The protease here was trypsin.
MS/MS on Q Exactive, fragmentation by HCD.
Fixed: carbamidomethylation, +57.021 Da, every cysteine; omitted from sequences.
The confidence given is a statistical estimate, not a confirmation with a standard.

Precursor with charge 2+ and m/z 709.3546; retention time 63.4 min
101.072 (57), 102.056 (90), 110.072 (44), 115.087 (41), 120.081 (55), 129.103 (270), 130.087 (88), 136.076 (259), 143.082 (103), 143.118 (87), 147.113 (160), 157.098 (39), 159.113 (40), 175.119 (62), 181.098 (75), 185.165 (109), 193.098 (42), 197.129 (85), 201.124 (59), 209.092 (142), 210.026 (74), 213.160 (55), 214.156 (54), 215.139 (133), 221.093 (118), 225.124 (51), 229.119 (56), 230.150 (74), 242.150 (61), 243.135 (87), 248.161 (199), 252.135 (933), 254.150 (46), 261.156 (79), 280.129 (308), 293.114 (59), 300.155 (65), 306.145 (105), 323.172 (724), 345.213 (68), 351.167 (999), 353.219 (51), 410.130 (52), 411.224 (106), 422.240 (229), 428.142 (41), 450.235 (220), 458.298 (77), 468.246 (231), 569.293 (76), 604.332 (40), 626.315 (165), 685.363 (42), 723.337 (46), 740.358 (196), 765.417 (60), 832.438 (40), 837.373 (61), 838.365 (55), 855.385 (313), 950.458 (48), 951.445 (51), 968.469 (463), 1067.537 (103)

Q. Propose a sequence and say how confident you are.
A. (pyro)-QPAAVIDNGTGYTK
Certainty: 99%

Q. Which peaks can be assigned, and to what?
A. Imm-Q (101.072), internal-AA-CO (115.087), y1-H2O (129.103), y1-NH3 (130.087), Imm-Y (136.076), internal-AA (143.082), y1 (147.113), a2 (181.098), internal-VI-CO (185.165), internal-GY-CO (193.098), internal-ID-CO (201.124), b2 (209.092), internal-VI (213.160), internal-GY (221.093), internal-ID (229.119), y2-H2O (230.150), internal-AAV (242.150), y2 (248.161), a3 (252.135), b3 (280.129), a4 (323.172), b4 (351.167), y3 (411.224), a5 (422.240), b5 (450.235), y4 (468.246), y5 (569.293), y6 (626.315), y7-NH3 (723.337), y7 (740.358), y8-H2O (837.373), y8-NH3 (838.365), y8 (855.385), b10 (950.458), y9-NH3 (951.445), y9 (968.469), y10 (1067.537)

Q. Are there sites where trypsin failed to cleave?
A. No missed sites.